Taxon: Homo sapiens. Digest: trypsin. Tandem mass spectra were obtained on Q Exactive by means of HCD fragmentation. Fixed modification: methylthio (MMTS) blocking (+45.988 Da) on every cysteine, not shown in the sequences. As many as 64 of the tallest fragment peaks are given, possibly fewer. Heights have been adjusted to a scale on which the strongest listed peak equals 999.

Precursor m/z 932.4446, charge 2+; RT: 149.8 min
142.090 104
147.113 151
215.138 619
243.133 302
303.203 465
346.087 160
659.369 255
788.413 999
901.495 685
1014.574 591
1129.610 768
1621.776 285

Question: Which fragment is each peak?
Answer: 147.113 is y1, 303.203 is y3, 659.369 is y6, 788.413 is y7, 901.495 is y8, 1014.574 is y9, 1129.610 is y10, 1621.776 is y14, 243.133 is b2, 215.138 is a2, 346.087 is DDD internal

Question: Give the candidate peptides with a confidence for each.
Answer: LEDDDFDLIEENLGVK (prob. 0.99)

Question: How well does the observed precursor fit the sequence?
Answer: The expected m/z is 932.4466, making the error -2.1 ppm.

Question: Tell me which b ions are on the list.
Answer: b2.